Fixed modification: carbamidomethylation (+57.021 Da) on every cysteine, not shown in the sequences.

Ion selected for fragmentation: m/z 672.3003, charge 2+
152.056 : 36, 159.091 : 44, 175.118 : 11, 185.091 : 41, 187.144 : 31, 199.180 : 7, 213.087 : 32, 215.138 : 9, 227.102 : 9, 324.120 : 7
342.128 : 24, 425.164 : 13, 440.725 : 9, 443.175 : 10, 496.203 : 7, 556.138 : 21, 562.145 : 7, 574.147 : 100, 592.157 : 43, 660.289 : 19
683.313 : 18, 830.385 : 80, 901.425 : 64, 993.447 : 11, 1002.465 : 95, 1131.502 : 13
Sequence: no peptide assigned

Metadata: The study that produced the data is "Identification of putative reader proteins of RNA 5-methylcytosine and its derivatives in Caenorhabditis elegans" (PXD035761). Material from Caenorhabditis elegans was analysed. Whole-worm lysate pulldown with biotinylated modified RNA baits; TCEP reduction, iodoacetamide alkylation, Lys-C/trypsin digestion, C18 desalting; nano RP-LC (50 cm EASY-Spray C18, 4 h gradient) on Q Exactive, DDA top-15 HCD; MaxQuant, iBAQ. Conditions of this sample: material: whole worm lysate, RNA bait pulldown; time: gravid adult; medium: NGM plates with E. coli HB101. Peptides were produced with trypsin as the protease. Data acquired on Q Exactive. Fragment peaks have been charge-reduced to 1+ wherever their charge could be determined.